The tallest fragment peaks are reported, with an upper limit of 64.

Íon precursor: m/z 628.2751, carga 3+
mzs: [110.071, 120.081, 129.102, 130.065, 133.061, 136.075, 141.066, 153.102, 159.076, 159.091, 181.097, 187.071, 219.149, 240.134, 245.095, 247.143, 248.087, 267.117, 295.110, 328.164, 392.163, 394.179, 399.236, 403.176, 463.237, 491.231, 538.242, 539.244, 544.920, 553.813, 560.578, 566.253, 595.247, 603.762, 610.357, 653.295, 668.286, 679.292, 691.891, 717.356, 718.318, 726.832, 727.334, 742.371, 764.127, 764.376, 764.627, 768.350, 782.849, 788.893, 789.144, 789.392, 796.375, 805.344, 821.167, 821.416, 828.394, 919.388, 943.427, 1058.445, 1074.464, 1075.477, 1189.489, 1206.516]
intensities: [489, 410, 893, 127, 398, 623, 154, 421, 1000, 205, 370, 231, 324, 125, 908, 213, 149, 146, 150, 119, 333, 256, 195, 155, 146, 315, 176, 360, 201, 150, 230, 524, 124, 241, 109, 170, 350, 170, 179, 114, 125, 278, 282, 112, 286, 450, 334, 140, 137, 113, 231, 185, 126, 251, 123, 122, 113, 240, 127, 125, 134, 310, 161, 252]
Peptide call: DAPM[+15.9949]FVMGVNHEKYDN, secure, 99%
PTMs: oxidation on M4
Precursor mass error: +0.5 ppm
Backbone bonds with an ion: 11 of 15
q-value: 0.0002
Fragment ions:
m/z 110.071: imm. H
m/z 120.081: imm. F
m/z 133.061: y1+
m/z 136.075: imm. Y
m/z 159.076: a2+
m/z 187.071: b2+
m/z 219.149: int. FV-CO
m/z 245.095: int. PM[+15.9949]
m/z 247.143: int. FV
m/z 248.087: y2+
m/z 267.117: int. M[+15.9949]F-CO
m/z 295.110: int. M[+15.9949]F
m/z 392.163: int. PM[+15.9949]F
m/z 394.179: int. M[+15.9949]FV
m/z 403.176: y6++
m/z 491.231: int. PM[+15.9949]FV
m/z 538.242: y9++
m/z 539.244: y4+
m/z 566.253: y14+++
m/z 595.247: y10-NH3++
m/z 603.762: y10++
m/z 653.295: y11++
m/z 668.286: y5+
m/z 679.292: int. PM[+15.9949]FVMG
m/z 718.318: y12-NH3++
m/z 726.832: y12++
m/z 727.334: y12++ isotope
m/z 805.344: y6+
m/z 919.388: y7+
m/z 1058.445: y9-NH3+
m/z 1075.477: y9+
m/z 1189.489: y10-NH3+
m/z 1206.516: y10+

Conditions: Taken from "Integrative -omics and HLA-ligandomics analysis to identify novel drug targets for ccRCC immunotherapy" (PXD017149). Sample origin: Homo sapiens. Conditions of this sample: material: tumor tissue; clinical group: clear cell renal cell carcinoma; extract: HLA class II peptides (Tü39 and L243 immunoprecipitation). The experiment did not involve protease digestion of the sample. Recorded with HCD fragmentation (instrument: LTQ Orbitrap).